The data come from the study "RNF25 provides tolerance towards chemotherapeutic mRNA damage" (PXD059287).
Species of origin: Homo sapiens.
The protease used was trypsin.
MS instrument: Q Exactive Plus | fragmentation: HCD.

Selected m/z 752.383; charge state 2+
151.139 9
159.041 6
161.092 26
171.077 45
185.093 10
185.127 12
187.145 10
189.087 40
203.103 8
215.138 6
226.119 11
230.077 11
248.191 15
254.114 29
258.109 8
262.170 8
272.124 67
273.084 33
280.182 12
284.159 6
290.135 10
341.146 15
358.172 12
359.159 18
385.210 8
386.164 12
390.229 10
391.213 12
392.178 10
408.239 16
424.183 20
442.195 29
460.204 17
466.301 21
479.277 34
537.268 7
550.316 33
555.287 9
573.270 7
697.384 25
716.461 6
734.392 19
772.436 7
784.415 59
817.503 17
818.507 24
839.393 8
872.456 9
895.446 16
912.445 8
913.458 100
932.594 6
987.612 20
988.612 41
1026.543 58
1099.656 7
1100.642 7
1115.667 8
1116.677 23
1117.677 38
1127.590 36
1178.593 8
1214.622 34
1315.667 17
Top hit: STTSTIESFAAQEK[Label:2H(4)] - confident
Matched intensity: 59%
Protein: Luc7-like protein 3 (LUC7L3, O95232)
Organism: Homo sapiens
Neutral mass: 1502.751 Da
Fragment matches:
151.139 y1+
161.092 a2+
171.077 b2-H2O+
185.093 int(TT-H2O)
187.145 int(TI-CO)
189.087 b2+
203.103 int(TT)
215.138 int(TI)
258.109 int(QE)
262.170 y2-H2O+
272.124 b3-H2O+
280.182 y2+
290.135 b3+
359.159 b4-H2O+
390.229 y3-H2O+
391.213 y3-NH3+
408.239 y3+
460.204 b5-H2O+
479.277 y4+
550.316 y5+
697.384 y6+
784.415 y7+
895.446 y8-H2O+
913.458 y8+
1026.543 y9+
1127.590 y10+
1214.622 y11+
1315.667 y12+